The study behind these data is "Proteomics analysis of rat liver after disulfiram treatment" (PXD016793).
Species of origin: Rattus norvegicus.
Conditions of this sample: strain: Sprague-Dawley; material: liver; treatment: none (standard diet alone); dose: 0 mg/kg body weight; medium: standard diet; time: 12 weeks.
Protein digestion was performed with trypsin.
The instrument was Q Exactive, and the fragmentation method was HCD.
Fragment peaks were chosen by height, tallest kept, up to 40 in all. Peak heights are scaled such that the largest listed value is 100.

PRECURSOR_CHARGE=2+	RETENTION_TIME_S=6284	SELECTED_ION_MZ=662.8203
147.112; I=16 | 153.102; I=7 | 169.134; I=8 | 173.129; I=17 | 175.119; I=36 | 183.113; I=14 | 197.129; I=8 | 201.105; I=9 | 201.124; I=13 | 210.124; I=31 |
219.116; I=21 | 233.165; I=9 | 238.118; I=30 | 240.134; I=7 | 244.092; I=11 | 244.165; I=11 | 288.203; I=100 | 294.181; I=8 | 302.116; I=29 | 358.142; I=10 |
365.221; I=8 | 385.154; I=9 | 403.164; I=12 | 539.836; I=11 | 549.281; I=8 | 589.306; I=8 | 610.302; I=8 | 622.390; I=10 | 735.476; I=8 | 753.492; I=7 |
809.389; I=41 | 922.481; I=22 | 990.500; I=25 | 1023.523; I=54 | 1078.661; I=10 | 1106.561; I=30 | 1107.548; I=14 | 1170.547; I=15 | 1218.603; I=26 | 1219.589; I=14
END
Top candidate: [Acetyl]-MQTFVSQQWK
Match probability: 90%
Chemical formula: C60H89N15O17S; Calculated monoisotopic mass: 1323.6282 Da; Explained intensity: 20%; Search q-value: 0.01; Protein: Poly [ADP-ribose] polymerase (Parp8, F1M9T2); Residues: 290-299; Taxon: Rattus norvegicus
Peak annotations: y1 at 147.112, y4 at 589.306, y7 at 922.481, y8 at 1023.523, b2 at 302.116, b3 at 403.164, b3-H2O at 385.154